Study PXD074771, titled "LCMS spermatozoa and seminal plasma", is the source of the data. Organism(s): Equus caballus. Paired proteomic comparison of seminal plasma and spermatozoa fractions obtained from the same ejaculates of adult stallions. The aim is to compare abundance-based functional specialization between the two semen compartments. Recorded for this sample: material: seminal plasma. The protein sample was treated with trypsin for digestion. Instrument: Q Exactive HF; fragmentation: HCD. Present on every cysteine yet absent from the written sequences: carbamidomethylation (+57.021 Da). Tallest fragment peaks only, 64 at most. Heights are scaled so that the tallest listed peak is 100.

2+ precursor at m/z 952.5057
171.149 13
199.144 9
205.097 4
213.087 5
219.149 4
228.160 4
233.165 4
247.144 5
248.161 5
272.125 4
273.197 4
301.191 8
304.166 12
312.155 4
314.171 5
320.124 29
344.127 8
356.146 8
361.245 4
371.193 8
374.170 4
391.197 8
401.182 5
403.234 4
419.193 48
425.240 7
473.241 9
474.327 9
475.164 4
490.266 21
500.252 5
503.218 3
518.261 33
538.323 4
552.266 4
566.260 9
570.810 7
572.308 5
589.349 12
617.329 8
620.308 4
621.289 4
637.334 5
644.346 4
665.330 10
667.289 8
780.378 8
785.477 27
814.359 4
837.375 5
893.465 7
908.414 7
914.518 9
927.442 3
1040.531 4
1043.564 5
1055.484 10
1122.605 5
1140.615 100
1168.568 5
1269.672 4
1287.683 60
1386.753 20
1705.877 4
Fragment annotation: y2 +TK at 248.161; y3 +L at 361.245; y4 +L at 474.327; y7 +PVD at 785.477; y8 +E at 914.518; y9 +E at 1043.564; y10 +P at 1140.615; y10++ at 570.810; y11 +F at 1287.683; y11++ at 644.346; y12 +V at 1386.753; y15 +DGF at 1705.877; b2 +VV at 199.144; b3 +D at 314.171; b4 +G at 371.193; b5 +F at 518.261; b6 +V at 617.329; y10-H2O at 1122.605; y11-H2O at 1269.672; b5-H2O at 500.252; a2 at 171.149; a5 at 490.266; internal-GF at 205.097; internal-FV-CO at 219.149; internal-FV at 247.144; internal-VDG at 272.125; internal-GFV at 304.166; internal-PVD at 312.155; internal-DGF at 320.124; internal-PEE at 356.146; internal-FPE at 374.170; internal-VDGF at 419.193; internal-PVDL at 425.240; internal-PVDLL at 538.323; internal-PEEPV at 552.266; internal-PEEPVD at 667.289
Possible identities:
* VVDGFVFPEEPVDLLTK: confident
Share of listed intensity explained: 75%
Backbone bonds with an ion: 12 of 16
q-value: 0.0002
Organism: Equus caballus
Residues whose order the peaks leave open: P11-D13, T16-K17
Another precursor seems to contribute: LFPDMMLFASEACVGSK [z=2] - b4 at 473.241; y8 at 837.375; y9 at 908.414; y10 at 1055.484; y11 at 1168.568